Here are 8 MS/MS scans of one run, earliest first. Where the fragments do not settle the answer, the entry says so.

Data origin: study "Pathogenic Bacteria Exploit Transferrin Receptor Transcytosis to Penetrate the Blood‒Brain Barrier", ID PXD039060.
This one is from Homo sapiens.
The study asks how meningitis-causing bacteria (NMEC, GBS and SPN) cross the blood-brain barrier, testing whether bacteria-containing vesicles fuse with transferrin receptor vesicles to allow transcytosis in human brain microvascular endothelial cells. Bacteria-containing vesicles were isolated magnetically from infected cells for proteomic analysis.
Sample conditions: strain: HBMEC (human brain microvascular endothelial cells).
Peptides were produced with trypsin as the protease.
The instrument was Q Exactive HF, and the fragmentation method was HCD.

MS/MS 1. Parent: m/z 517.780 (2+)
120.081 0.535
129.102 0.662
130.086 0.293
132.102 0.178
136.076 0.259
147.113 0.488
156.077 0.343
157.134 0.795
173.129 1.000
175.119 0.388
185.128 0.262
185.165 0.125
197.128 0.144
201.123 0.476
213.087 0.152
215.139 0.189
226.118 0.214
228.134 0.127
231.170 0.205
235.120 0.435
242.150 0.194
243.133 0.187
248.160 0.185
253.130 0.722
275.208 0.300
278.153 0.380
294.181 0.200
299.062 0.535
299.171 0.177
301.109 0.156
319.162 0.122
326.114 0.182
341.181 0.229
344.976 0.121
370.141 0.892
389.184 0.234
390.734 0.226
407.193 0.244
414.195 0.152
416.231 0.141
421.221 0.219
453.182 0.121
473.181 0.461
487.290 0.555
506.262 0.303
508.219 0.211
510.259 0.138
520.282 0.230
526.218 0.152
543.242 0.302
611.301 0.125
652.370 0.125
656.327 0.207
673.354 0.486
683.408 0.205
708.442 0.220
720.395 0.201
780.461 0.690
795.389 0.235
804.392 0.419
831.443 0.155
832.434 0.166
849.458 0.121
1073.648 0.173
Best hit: KQESTVMVL
P(correct): 0.55
Ions assigned:
120.081 0.535 = none
129.102 0.662 = none
130.086 0.293 = none
132.102 0.178 = y1
136.076 0.259 = none
147.113 0.488 = none
156.077 0.343 = none
157.134 0.795 = none
173.129 1.000 = none
175.119 0.388 = none
185.128 0.262 = none
185.165 0.125 = none
197.128 0.144 = none
201.123 0.476 = none
213.087 0.152 = none
215.139 0.189 = none
226.118 0.214 = none
228.134 0.127 = none
231.170 0.205 = y2
235.120 0.435 = none
242.150 0.194 = none
243.133 0.187 = none
248.160 0.185 = none
253.130 0.722 = none
275.208 0.300 = none
278.153 0.380 = none
294.181 0.200 = none
299.062 0.535 = none
299.171 0.177 = none
301.109 0.156 = none
319.162 0.122 = none
326.114 0.182 = none
341.181 0.229 = none
344.976 0.121 = none
370.141 0.892 = none
389.184 0.234 = none
390.734 0.226 = none
407.193 0.244 = none
414.195 0.152 = none
416.231 0.141 = none
421.221 0.219 = none
453.182 0.121 = none
473.181 0.461 = none
487.290 0.555 = none
506.262 0.303 = none
508.219 0.211 = none
510.259 0.138 = none
520.282 0.230 = none
526.218 0.152 = none
543.242 0.302 = none
611.301 0.125 = none
652.370 0.125 = none
656.327 0.207 = b6-NH3
673.354 0.486 = b6
683.408 0.205 = none
708.442 0.220 = none
720.395 0.201 = none
780.461 0.690 = none
795.389 0.235 = none
804.392 0.419 = b7
831.443 0.155 = none
832.434 0.166 = none
849.458 0.121 = none
1073.648 0.173 = none

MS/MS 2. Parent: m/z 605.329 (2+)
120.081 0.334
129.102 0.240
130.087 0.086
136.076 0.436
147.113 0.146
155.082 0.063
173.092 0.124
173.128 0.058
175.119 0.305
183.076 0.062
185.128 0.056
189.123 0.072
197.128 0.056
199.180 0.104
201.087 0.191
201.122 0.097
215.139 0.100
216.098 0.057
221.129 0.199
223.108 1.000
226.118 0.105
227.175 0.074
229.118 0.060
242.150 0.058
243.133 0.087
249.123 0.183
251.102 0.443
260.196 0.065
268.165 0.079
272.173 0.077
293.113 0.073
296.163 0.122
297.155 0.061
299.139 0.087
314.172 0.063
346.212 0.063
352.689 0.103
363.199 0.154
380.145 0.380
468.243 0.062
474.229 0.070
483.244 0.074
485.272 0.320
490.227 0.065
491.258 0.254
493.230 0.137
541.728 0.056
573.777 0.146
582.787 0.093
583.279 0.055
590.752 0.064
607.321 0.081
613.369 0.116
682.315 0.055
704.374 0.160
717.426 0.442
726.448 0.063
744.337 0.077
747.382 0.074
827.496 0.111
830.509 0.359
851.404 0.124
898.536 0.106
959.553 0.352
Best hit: SYELILQSTR
P(correct): 0.99
Termini: one end was not made by the enzyme
Ions assigned:
120.081 0.334 = none
129.102 0.240 = none
130.087 0.086 = none
136.076 0.436 = imm Y
147.113 0.146 = none
155.082 0.063 = none
173.092 0.124 = none
173.128 0.058 = none
175.119 0.305 = y1
183.076 0.062 = none
185.128 0.056 = none
189.123 0.072 = none
197.128 0.056 = none
199.180 0.104 = internal-LI-CO
201.087 0.191 = none
201.122 0.097 = none
215.139 0.100 = internal-EL-CO
216.098 0.057 = internal-QS
221.129 0.199 = none
223.108 1.000 = a2
226.118 0.105 = none
227.175 0.074 = internal-LI
229.118 0.060 = none
242.150 0.058 = internal-LQ
243.133 0.087 = internal-EL
249.123 0.183 = none
251.102 0.443 = b2
260.196 0.065 = none
268.165 0.079 = none
272.173 0.077 = none
293.113 0.073 = internal-YE
296.163 0.122 = none
297.155 0.061 = none
299.139 0.087 = none
314.172 0.063 = none
346.212 0.063 = none
352.689 0.103 = none
363.199 0.154 = y3
380.145 0.380 = b3
468.243 0.062 = none
474.229 0.070 = y4-NH3
483.244 0.074 = none
485.272 0.320 = none
490.227 0.065 = none
491.258 0.254 = y4
493.230 0.137 = b4
541.728 0.056 = none
573.777 0.146 = none
582.787 0.093 = none
583.279 0.055 = none
590.752 0.064 = none
607.321 0.081 = none
613.369 0.116 = none
682.315 0.055 = none
704.374 0.160 = none
717.426 0.442 = y6
726.448 0.063 = none
744.337 0.077 = none
747.382 0.074 = none
827.496 0.111 = none
830.509 0.359 = y7
851.404 0.124 = none
898.536 0.106 = none
959.553 0.352 = y8

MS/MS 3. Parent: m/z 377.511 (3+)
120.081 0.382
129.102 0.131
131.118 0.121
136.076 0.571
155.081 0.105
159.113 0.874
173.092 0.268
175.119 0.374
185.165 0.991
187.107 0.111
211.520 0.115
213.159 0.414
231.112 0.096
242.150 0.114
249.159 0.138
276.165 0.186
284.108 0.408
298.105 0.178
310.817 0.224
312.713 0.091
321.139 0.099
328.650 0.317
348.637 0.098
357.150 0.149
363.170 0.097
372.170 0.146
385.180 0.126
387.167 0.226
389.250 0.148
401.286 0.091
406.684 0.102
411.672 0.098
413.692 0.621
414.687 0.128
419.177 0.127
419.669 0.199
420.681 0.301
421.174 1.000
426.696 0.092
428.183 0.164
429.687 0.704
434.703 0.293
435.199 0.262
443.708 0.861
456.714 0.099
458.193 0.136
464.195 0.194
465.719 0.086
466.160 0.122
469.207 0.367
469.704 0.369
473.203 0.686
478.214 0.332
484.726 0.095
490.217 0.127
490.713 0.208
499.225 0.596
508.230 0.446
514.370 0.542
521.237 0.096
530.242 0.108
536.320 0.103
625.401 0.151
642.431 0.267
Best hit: AELNEFLTR with a calcium ion in place of two protons (+37.947 Da) (unlocalised)
P(correct): 0.40
Ions assigned:
120.081 0.382 = imm F
129.102 0.131 = none
131.118 0.121 = none
136.076 0.571 = none
155.081 0.105 = none
159.113 0.874 = none
173.092 0.268 = a2
175.119 0.374 = y1
185.165 0.991 = none
187.107 0.111 = none
211.520 0.115 = none
213.159 0.414 = none
231.112 0.096 = none
242.150 0.114 = none
249.159 0.138 = none
276.165 0.186 = y2
284.108 0.408 = none
298.105 0.178 = none
310.817 0.224 = y7+++
312.713 0.091 = none
321.139 0.099 = none
328.650 0.317 = none
348.637 0.098 = none
357.150 0.149 = none
363.170 0.097 = none
372.170 0.146 = none
385.180 0.126 = none
387.167 0.226 = none
389.250 0.148 = y3
401.286 0.091 = none
406.684 0.102 = none
411.672 0.098 = none
413.692 0.621 = none
414.687 0.128 = none
419.177 0.127 = none
419.669 0.199 = none
420.681 0.301 = none
421.174 1.000 = none
426.696 0.092 = none
428.183 0.164 = none
429.687 0.704 = none
434.703 0.293 = none
435.199 0.262 = none
443.708 0.861 = none
456.714 0.099 = y7-H2O++
458.193 0.136 = none
464.195 0.194 = none
465.719 0.086 = y7++
466.160 0.122 = none
469.207 0.367 = none
469.704 0.369 = none
473.203 0.686 = none
478.214 0.332 = none
484.726 0.095 = none
490.217 0.127 = none
490.713 0.208 = none
499.225 0.596 = none
508.230 0.446 = none
514.370 0.542 = none
521.237 0.096 = y8-H2O++
530.242 0.108 = y8++
536.320 0.103 = y4
625.401 0.151 = none
642.431 0.267 = none

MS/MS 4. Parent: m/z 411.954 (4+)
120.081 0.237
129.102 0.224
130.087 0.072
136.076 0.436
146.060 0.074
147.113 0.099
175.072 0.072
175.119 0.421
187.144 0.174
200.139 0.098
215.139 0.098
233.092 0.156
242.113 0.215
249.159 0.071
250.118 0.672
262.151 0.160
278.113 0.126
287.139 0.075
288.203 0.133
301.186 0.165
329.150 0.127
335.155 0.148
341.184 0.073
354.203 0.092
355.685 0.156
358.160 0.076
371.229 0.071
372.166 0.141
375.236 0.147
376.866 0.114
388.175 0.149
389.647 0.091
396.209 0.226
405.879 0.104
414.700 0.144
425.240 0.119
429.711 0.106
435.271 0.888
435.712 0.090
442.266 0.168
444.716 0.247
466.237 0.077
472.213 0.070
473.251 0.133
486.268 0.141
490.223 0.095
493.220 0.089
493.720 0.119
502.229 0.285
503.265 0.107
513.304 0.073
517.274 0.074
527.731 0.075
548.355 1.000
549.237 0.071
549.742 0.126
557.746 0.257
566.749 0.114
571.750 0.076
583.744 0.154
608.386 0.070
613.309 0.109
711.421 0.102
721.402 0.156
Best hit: unassigned

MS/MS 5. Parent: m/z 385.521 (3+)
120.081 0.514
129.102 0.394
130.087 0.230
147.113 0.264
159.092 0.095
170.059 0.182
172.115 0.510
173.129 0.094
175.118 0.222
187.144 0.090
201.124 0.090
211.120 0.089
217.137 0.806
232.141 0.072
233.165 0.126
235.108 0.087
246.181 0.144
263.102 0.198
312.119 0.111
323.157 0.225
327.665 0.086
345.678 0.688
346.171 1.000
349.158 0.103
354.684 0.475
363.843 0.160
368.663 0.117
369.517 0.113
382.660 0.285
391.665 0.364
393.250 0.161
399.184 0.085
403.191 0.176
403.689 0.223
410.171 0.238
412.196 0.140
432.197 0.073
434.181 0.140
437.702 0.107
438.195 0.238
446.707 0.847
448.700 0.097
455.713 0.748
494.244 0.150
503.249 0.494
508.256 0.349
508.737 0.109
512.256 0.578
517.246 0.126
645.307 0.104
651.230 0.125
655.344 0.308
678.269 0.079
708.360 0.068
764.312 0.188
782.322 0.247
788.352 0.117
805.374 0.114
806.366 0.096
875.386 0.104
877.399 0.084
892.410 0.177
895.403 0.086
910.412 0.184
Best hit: MISDAIPELK + a calcium ion in place of two protons (+37.947 Da) (site open)
P(correct): 0.90
Ions assigned:
120.081 0.514 = none
129.102 0.394 = y1-H2O
130.087 0.230 = y1-NH3
147.113 0.264 = y1
159.092 0.095 = none
170.059 0.182 = none
172.115 0.510 = none
173.129 0.094 = internal-IS-CO
175.118 0.222 = none
187.144 0.090 = none
201.124 0.090 = internal-IS
211.120 0.089 = none
217.137 0.806 = a2
232.141 0.072 = none
233.165 0.126 = none
235.108 0.087 = none
246.181 0.144 = none
263.102 0.198 = none
312.119 0.111 = none
323.157 0.225 = none
327.665 0.086 = none
345.678 0.688 = y6-H2O++
346.171 1.000 = y6-NH3++
349.158 0.103 = none
354.684 0.475 = y6++
363.843 0.160 = none
368.663 0.117 = none
369.517 0.113 = none
382.660 0.285 = none
391.665 0.364 = none
393.250 0.161 = none
399.184 0.085 = none
403.191 0.176 = y7-H2O++
403.689 0.223 = none
410.171 0.238 = none
412.196 0.140 = y7++
432.197 0.073 = none
434.181 0.140 = none
437.702 0.107 = none
438.195 0.238 = none
446.707 0.847 = y8-H2O++
448.700 0.097 = none
455.713 0.748 = y8++
494.244 0.150 = none
503.249 0.494 = y9-H2O++
508.256 0.349 = none
508.737 0.109 = none
512.256 0.578 = y9++
517.246 0.126 = none
645.307 0.104 = none
651.230 0.125 = none
655.344 0.308 = none
678.269 0.079 = none
708.360 0.068 = y6
764.312 0.188 = none
782.322 0.247 = none
788.352 0.117 = none
805.374 0.114 = y7-H2O
806.366 0.096 = y7-NH3
875.386 0.104 = none
877.399 0.084 = none
892.410 0.177 = y8-H2O
895.403 0.086 = none
910.412 0.184 = y8

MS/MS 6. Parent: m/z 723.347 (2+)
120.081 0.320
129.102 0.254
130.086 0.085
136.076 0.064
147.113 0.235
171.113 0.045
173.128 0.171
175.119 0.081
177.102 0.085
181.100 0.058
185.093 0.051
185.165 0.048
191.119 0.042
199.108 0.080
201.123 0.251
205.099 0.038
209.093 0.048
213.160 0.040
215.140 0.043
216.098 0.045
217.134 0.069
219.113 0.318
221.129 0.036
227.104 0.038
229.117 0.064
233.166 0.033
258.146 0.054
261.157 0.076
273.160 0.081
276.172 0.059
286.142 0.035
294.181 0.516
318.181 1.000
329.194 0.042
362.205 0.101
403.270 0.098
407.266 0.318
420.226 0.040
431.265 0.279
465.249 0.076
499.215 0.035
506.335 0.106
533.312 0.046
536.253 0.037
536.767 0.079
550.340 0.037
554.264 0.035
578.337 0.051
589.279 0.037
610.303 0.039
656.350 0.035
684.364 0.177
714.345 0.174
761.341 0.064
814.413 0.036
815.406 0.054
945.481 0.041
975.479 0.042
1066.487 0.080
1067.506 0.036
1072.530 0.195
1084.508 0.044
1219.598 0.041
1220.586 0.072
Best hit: EPFPTIYVDSQK, carrying a sodium ion in place of a proton (+21.982 Da) at an undetermined site
P(correct): 0.90
Ions assigned:
120.081 0.320 = imm F
129.102 0.254 = y1-H2O
130.086 0.085 = y1-NH3
136.076 0.064 = imm Y
147.113 0.235 = y1
171.113 0.045 = none
173.128 0.171 = none
175.119 0.081 = none
177.102 0.085 = none
181.100 0.058 = none
185.093 0.051 = none
185.165 0.048 = none
191.119 0.042 = none
199.108 0.080 = a2
201.123 0.251 = none
205.099 0.038 = none
209.093 0.048 = b2-H2O
213.160 0.040 = none
215.140 0.043 = none
216.098 0.045 = none
217.134 0.069 = none
219.113 0.318 = none
221.129 0.036 = none
227.104 0.038 = b2
229.117 0.064 = none
233.166 0.033 = none
258.146 0.054 = y2-NH3
261.157 0.076 = none
273.160 0.081 = none
276.172 0.059 = none
286.142 0.035 = none
294.181 0.516 = none
318.181 1.000 = none
329.194 0.042 = none
362.205 0.101 = y3
403.270 0.098 = none
407.266 0.318 = none
420.226 0.040 = none
431.265 0.279 = none
465.249 0.076 = none
499.215 0.035 = y4
506.335 0.106 = none
533.312 0.046 = none
536.253 0.037 = none
536.767 0.079 = y9++
550.340 0.037 = none
554.264 0.035 = b5-H2O
578.337 0.051 = none
589.279 0.037 = none
610.303 0.039 = y10++
656.350 0.035 = none
684.364 0.177 = none
714.345 0.174 = prec-H2O++
761.341 0.064 = y6
814.413 0.036 = none
815.406 0.054 = none
945.481 0.041 = none
975.479 0.042 = y8
1066.487 0.080 = b9-H2O
1067.506 0.036 = none
1072.530 0.195 = y9
1084.508 0.044 = b9
1219.598 0.041 = y10
1220.586 0.072 = none

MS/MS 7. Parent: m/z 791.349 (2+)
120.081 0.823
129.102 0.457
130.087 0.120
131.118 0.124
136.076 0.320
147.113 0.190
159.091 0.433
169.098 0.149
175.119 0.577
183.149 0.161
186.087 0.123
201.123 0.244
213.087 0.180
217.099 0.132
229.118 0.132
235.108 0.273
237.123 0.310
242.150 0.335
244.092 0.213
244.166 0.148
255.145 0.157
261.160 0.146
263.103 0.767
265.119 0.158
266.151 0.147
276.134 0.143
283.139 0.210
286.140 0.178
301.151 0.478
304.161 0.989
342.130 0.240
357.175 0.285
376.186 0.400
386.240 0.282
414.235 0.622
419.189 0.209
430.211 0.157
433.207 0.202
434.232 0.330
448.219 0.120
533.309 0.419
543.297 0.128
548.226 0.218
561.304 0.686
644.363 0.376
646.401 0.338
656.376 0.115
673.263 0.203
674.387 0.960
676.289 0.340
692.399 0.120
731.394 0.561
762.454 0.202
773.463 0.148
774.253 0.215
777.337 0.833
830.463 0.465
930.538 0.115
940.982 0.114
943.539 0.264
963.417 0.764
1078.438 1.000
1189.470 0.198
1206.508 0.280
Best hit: FDLQDWTQEDER
P(correct): 0.99
Termini: one end was not made by the enzyme
Ions assigned:
120.081 0.823 = imm F
129.102 0.457 = none
130.087 0.120 = none
131.118 0.124 = none
136.076 0.320 = none
147.113 0.190 = none
159.091 0.433 = imm W
169.098 0.149 = none
175.119 0.577 = y1
183.149 0.161 = none
186.087 0.123 = none
201.123 0.244 = none
213.087 0.180 = none
217.099 0.132 = none
229.118 0.132 = none
235.108 0.273 = a2
237.123 0.310 = none
242.150 0.335 = none
244.092 0.213 = none
244.166 0.148 = none
255.145 0.157 = none
261.160 0.146 = none
263.103 0.767 = b2
265.119 0.158 = none
266.151 0.147 = none
276.134 0.143 = none
283.139 0.210 = none
286.140 0.178 = none
301.151 0.478 = none
304.161 0.989 = y2
342.130 0.240 = none
357.175 0.285 = internal-DLQ
376.186 0.400 = b3
386.240 0.282 = none
414.235 0.622 = none
419.189 0.209 = y3
430.211 0.157 = none
433.207 0.202 = none
434.232 0.330 = none
448.219 0.120 = none
533.309 0.419 = none
543.297 0.128 = none
548.226 0.218 = y4
561.304 0.686 = none
644.363 0.376 = none
646.401 0.338 = none
656.376 0.115 = none
673.263 0.203 = none
674.387 0.960 = none
676.289 0.340 = y5
692.399 0.120 = none
731.394 0.561 = none
762.454 0.202 = none
773.463 0.148 = none
774.253 0.215 = none
777.337 0.833 = y6
830.463 0.465 = none
930.538 0.115 = none
940.982 0.114 = none
943.539 0.264 = none
963.417 0.764 = y7
1078.438 1.000 = y8
1189.470 0.198 = y9-NH3
1206.508 0.280 = y9

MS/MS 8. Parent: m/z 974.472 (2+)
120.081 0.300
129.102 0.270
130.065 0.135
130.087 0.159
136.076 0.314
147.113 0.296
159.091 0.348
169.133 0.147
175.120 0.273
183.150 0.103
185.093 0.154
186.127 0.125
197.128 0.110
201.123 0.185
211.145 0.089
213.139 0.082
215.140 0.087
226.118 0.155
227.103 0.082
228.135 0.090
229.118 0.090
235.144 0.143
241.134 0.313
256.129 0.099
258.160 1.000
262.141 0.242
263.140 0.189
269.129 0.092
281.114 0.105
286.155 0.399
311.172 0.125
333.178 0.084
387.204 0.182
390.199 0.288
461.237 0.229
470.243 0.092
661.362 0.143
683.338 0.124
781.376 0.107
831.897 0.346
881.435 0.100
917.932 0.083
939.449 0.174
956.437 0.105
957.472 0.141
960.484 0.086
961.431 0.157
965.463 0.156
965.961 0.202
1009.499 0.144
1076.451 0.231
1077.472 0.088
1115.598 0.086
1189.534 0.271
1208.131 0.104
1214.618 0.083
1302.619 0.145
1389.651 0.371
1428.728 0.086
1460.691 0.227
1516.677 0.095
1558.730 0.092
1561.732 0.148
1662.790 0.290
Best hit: WVTTASLLDYDTVAGADK with a sodium ion in place of a proton (+21.982 Da) (unlocalised)
P(correct): 0.90
Ions assigned:
120.081 0.300 = none
129.102 0.270 = y1-H2O
130.065 0.135 = none
130.087 0.159 = y1-NH3
136.076 0.314 = imm Y
147.113 0.296 = y1
159.091 0.348 = imm W
169.133 0.147 = none
175.120 0.273 = none
183.150 0.103 = none
185.093 0.154 = none
186.127 0.125 = none
197.128 0.110 = none
201.123 0.185 = internal-VT
211.145 0.089 = none
213.139 0.082 = none
215.140 0.087 = none
226.118 0.155 = none
227.103 0.082 = none
228.135 0.090 = internal-VAG
229.118 0.090 = none
235.144 0.143 = none
241.134 0.313 = none
256.129 0.099 = none
258.160 1.000 = a2
262.141 0.242 = y2
263.140 0.189 = none
269.129 0.092 = none
281.114 0.105 = none
286.155 0.399 = b2
311.172 0.125 = none
333.178 0.084 = y3
387.204 0.182 = b3
390.199 0.288 = y4
461.237 0.229 = y5
470.243 0.092 = b4-H2O
661.362 0.143 = y7
683.338 0.124 = none
781.376 0.107 = y15++
831.897 0.346 = y16++
881.435 0.100 = y17++
917.932 0.083 = none
939.449 0.174 = y9
956.437 0.105 = none
957.472 0.141 = none
960.484 0.086 = none
961.431 0.157 = none
965.463 0.156 = prec-H2O++
965.961 0.202 = prec-NH3++
1009.499 0.144 = b9
1076.451 0.231 = y10
1077.472 0.088 = none
1115.598 0.086 = none
1189.534 0.271 = y11
1208.131 0.104 = none
1214.618 0.083 = none
1302.619 0.145 = y12
1389.651 0.371 = y13
1428.728 0.086 = none
1460.691 0.227 = y14
1516.677 0.095 = none
1558.730 0.092 = b14
1561.732 0.148 = y15
1662.790 0.290 = y16